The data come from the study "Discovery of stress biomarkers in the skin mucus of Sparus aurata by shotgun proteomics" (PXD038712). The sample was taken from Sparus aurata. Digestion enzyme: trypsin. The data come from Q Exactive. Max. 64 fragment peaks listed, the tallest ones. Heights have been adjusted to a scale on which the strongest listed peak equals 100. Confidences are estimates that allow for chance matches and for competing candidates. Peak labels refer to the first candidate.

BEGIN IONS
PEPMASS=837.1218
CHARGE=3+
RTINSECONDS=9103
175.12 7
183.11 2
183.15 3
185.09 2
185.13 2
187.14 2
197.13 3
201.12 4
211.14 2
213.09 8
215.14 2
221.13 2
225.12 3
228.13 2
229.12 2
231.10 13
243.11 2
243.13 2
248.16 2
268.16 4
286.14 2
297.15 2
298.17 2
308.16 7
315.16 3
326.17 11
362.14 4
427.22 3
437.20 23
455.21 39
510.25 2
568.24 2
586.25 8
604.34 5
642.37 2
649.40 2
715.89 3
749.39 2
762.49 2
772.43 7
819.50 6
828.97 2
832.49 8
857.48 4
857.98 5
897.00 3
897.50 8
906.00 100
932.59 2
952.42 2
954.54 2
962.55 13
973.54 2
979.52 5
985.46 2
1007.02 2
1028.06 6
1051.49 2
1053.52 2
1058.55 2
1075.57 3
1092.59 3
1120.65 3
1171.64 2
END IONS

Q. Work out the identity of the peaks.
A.
175.12	y1 +R
832.49	y7
715.89	y13^2+
772.43	y14^2+ +L
828.97	y15^2+ +I
857.48	y16^2+ +G
906.00	y17^2+ +P
962.55	y18^2+ +L
1028.06	y19^2+ +M
1092.59	y20^2+ +E
225.12	b2 +(-17.03)-QL
326.17	b3 +T
455.21	b4 +E
586.25	b5 +M
1058.55	y10-NH3
1171.64	y11-NH3
897.00	y17-H2O^2+
897.50	y17-NH3^2+
308.16	b3-H2O
437.20	b4-H2O
568.24	b5-H2O
197.13	a2
298.17	a3
427.22	a4
183.11	internal SL-H2O
183.15	internal LP-CO
187.14	internal LT-CO
201.12	internal SL
211.14	internal LP
213.09	internal TE-H2O
215.14	internal LT
228.13	internal LN
231.10	internal TE
243.11	internal NQ
268.16	internal LPG
362.14	internal TEM
857.98	y16^2+ iso1

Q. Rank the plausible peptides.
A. (-17.03)-QLTEMLPGILNQLGADSLTSLRR, confident

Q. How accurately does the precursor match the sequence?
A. theoretical_mz=837.1196; error=+2.6 ppm.

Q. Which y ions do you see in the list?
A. y1, y7, y13, y14, y15, y16, y17, y18, y19 and y20.

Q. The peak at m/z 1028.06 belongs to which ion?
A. It is y19^2+ at m/z 1028.06: the last 19 residues (MLPGILNQLGADSLTSLRR), charge 2+.

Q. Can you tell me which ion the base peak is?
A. The peak at m/z 906.00 comes from y17^2+, that is, the last 17 residues (PGILNQLGADSLTSLRR), charge 2+.